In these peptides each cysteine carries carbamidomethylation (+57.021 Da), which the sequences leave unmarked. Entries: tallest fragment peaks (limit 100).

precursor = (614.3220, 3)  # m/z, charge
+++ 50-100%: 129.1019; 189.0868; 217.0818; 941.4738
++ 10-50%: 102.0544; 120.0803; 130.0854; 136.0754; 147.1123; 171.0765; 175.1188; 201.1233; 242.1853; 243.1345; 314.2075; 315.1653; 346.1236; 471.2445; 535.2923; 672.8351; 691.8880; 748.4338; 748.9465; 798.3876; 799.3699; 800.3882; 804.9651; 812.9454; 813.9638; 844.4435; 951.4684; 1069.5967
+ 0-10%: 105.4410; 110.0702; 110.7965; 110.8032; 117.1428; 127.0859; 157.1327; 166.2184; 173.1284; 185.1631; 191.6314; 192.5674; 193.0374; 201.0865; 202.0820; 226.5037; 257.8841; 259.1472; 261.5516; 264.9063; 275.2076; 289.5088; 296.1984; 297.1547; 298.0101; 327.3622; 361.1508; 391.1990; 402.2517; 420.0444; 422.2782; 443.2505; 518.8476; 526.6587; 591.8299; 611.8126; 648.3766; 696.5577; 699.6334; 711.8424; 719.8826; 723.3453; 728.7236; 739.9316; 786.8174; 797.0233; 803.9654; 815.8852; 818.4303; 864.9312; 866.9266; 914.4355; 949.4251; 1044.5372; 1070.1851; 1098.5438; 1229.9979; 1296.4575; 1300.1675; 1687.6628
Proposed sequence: SEELSLLKPSGDYFKK [probable]
Mass error: -9.6 ppm; Explained intensity: 58%; Source protein: Fermitin family homolog 1 (FERMT1, Q9BQL6); Position in protein: 133-148; Organism: Homo sapiens
Marked peaks: {"Imm-E": 102.05, "Imm-F": 120.08, "y1-H2O": 129.10, "y1-NH3": 130.09, "Imm-Y": 136.08, "y1": 147.11, "internal-LS-CO": 173.13, "a2": 189.09, "internal-LS": 201.12, "b2": 217.08, "internal-LK": 242.19, "internal-EL": 243.13, "y2": 275.21, "internal-LSL-H2O": 296.20, "internal-LSL": 314.21, "b3": 346.12, "y3": 422.28, "internal-ELSL": 443.25, "y8++": 471.24, "y9++": 535.29, "y10++": 591.83, "y11++": 648.38, "y12++": 691.89, "y13++": 748.43, "y14++": 812.95, "y8": 941.47}

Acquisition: The sample was obtained from Homo sapiens. Digestion: trypsin. Tandem mass spectra were obtained by HCD.